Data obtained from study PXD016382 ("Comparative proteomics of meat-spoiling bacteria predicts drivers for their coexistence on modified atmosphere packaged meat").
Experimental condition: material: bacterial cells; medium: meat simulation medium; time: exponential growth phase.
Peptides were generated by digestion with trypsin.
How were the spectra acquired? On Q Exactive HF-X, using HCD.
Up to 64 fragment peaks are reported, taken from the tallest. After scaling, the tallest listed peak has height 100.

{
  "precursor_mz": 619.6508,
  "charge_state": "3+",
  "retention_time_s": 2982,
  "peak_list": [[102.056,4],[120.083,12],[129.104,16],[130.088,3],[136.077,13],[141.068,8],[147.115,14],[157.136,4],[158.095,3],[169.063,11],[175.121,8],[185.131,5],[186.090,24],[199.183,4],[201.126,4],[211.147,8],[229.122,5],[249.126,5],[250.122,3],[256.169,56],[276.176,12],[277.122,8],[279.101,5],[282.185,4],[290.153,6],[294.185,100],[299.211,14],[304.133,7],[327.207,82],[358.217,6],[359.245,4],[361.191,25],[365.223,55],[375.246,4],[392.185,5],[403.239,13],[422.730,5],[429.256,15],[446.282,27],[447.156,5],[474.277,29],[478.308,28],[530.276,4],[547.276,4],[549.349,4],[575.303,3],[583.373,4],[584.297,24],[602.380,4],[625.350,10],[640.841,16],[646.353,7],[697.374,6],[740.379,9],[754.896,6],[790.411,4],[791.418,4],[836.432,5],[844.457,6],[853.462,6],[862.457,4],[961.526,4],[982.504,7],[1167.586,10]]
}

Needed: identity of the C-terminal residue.
Arginine, i.e. R.

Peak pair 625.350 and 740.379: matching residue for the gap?
Gap of 115.029 observed, consistent with residue mass 115.027 for aspartate (D).

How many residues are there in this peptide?
16 amino acid residues.

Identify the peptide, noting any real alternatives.
ANYDLLGQEIDHEAIR (0.99)

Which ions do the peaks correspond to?
102.056,Imm-E
136.077,Imm-Y
158.095,a2
169.063,b2-NH3
175.121,y1
186.090,b2
359.245,y3
392.185,internal YDL
447.156,b4-NH3
547.276,y9-NH3²⁺
584.297,y10²⁺
625.350,y5
640.841,y11²⁺
740.379,y6
754.896,y13²⁺
836.432,y14²⁺
853.462,y7
982.504,y8
1167.586,y10

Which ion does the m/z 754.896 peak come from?
What appears at m/z 754.896 is y13²⁺, namely the last 13 residues (DLLGQEIDHEAIR), charge 2+.